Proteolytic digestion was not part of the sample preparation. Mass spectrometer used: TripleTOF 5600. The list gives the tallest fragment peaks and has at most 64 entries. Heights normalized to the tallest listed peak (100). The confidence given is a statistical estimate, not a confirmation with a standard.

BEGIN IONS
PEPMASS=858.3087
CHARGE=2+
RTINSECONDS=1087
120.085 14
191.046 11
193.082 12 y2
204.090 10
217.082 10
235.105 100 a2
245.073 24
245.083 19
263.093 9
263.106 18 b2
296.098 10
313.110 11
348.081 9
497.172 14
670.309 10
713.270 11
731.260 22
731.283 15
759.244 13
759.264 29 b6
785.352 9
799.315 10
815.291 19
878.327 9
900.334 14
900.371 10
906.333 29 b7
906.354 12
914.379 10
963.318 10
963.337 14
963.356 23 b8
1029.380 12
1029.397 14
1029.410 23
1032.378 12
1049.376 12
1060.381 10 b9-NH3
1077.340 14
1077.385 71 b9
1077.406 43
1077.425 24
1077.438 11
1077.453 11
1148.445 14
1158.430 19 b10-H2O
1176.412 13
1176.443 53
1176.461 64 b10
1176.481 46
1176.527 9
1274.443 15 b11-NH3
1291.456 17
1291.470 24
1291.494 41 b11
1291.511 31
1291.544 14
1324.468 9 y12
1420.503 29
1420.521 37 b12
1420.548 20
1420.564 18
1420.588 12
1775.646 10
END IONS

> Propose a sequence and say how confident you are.
1. DFEDDHFGNVDECSS (confidence 0.99)

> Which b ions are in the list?
b2, b6, b7, b8, b9, b10, b11 and b12.

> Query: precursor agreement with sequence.
Computed m/z 858.3099, giving -1.4 ppm error.

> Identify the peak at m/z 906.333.
You are looking at b7 at m/z 906.333, which corresponds to the first 7 residues (DFEDDHF), charge 1+.

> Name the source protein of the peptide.
Lysosome-associated membrane glycoprotein 3 (LAMP3, Q9UQV4), residues 364 to 378.